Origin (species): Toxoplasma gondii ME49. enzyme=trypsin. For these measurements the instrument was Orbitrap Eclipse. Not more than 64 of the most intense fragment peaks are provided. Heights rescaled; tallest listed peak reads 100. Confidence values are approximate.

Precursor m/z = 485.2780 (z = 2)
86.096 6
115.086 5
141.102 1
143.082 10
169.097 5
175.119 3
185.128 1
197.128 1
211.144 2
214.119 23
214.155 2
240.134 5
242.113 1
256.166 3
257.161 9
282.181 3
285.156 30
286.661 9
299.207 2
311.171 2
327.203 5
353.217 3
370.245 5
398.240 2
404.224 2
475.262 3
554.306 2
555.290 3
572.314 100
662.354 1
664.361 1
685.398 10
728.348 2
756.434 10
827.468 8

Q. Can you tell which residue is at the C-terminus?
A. Arginine (R).

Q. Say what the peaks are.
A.
| m/z | ion |
|---|---|
| 175.119 | y1 +R |
| 404.224 | y4 +AAS |
| 475.262 | y5 +A |
| 572.314 | y6 +P |
| 286.661 | y6^2 |
| 685.398 | y7 +I |
| 756.434 | y8 +A |
| 827.468 | y9 +A |
| 143.082 | b2 +AA |
| 214.119 | b3 +A |
| 285.156 | b4 +A |
| 398.240 | b5 +I |
| 554.306 | y6-H2O |
| 555.290 | y6-NH3 |
| 115.086 | a2 |
| 257.161 | a4 |
| 370.245 | a5 |
| 141.102 | internal PA-CO |
| 169.097 | internal PA |
| 185.128 | internal AI |
| 211.144 | internal IP |
| 240.134 | internal PAA |
| 256.166 | internal AAI |
| 282.181 | internal AIP |
| 311.171 | internal PAAA |
| 327.203 | internal AAAI |
| 353.217 | internal AAIP |
| 86.096 | L/I immonium |

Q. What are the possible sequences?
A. AAAAIPAAASR
Conf.: 0.99

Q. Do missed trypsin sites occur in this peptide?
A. No missed sites.

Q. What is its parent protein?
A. Rhoptry protein ROP2A (ROP2A, S8EVP5), residues 153 to 163.

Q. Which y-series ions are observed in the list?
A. y1, y4, y5, y6, y7, y8 and y9.